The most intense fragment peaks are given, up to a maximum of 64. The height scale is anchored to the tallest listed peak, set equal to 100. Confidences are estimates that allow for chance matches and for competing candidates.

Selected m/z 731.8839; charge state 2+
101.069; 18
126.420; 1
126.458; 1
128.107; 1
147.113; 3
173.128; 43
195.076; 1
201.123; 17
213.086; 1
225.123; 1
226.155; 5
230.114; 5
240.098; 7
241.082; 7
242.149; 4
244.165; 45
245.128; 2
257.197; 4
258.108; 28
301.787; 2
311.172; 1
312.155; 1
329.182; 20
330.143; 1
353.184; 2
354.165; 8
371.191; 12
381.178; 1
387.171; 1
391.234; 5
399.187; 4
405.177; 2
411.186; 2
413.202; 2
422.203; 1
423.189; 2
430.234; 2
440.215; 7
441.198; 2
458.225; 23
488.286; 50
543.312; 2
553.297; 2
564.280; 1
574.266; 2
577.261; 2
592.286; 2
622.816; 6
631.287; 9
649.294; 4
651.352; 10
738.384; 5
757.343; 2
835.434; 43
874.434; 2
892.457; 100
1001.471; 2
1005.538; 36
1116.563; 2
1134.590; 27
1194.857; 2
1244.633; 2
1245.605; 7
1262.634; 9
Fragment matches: 147.113 [y1 +K]; 244.165 [y2 +P]; 391.234 [y3 +F]; 488.286 [y4 +P]; 651.352 [y5 +Y]; 738.384 [y6 +S]; 835.434 [y7 +P]; 892.457 [y8 +G]; 1005.538 [y9 +L]; 1134.590 [y10 +E]; 1262.634 [y11 +Q]; 201.123 [b2 +SI]; 329.182 [b3 +Q]; 458.225 [b4 +E]; 226.155 [y2-H2O]; 1116.563 [y10-H2O]; 1244.633 [y11-H2O]; 1245.605 [y11-NH3]; 622.816 [y11-H2O++]; 311.172 [b3-H2O]; 312.155 [b3-NH3]; 440.215 [b4-H2O]; 441.198 [b4-NH3]; 553.297 [b5-H2O]; 173.128 [a2]; 230.114 [int QE-CO]; 240.098 [int QE-H2O]; 242.149 [int IQ]; 245.128 [int PF]; 258.108 [int QE]; 353.184 [int IQE-H2O]; 371.191 [int IQE]; 405.177 [int GPSY]; 101.069 [immonium Q]
Proposed peptide: SIQELGPSYPFPK, probability 99%
Molecular formula: C69H103N15O20; Calculated monoisotopic mass: 1461.7504 Da; Error: +2.0 ppm; Explained intensity: 88%; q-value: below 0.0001; Protein match: adenosine kinase (SMACR_08849, A0A8S8ZX77); Residues: 438-450; Taxon: Sordaria macrospora; Precursor neutral mass: 1461.753 Da; Termini: one end was not made by the enzyme

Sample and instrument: The sample analysed here came from Sordaria macrospora. Conditions of this sample: strain: R19027 (wild type); genotype: wild type; genome: PRJNA391581; material: mycelium; time: 7 days; medium: BMM liquid medium; method: trypsin digestion, pH 8. Peptides were generated by digestion with trypsin.